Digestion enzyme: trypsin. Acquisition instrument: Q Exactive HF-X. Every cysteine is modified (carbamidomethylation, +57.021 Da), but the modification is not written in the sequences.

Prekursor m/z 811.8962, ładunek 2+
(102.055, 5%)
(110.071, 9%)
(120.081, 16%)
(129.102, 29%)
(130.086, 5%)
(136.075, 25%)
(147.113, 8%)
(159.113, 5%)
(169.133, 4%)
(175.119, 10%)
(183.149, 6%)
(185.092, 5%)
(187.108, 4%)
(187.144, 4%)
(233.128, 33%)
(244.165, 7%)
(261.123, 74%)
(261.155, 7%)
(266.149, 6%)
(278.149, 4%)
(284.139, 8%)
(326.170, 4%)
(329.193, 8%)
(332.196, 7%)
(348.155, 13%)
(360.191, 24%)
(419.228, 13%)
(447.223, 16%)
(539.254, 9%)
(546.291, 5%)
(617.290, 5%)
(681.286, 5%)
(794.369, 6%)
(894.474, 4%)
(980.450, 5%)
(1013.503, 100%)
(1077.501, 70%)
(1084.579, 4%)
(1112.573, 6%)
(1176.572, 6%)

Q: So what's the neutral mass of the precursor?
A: 1621.778 Da. Working: subtract the proton mass 1.00728 from the m/z, then multiply by 2.

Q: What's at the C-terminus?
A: Arginine (R)

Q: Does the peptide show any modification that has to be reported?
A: Yes, the peptide is modified: oxidation on M12.

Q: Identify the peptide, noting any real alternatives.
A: VSPYVPWIEETM(+15.99)R (confidence 0.99)

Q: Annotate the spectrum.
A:
102.06: imm. E
136.08: imm. Y
159.11: a2
175.12: y1
187.11: b2
266.15: b3-H2O
348.16: int. SPY
360.19: int. PYV
419.23: a4
447.22: b4
539.25: y8++
546.29: b5
617.29: y5-CH4SO
681.29: y5
794.37: y6
980.45: y7
1013.50: y8-CH4SO
1077.50: y8
1112.57: y9-CH4SO
1176.57: y9

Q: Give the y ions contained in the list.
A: y1, y5, y6, y7, y8 and y9.

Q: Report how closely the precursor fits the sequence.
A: Referenced to the computed m/z of 811.8978, the error is -2.0 ppm.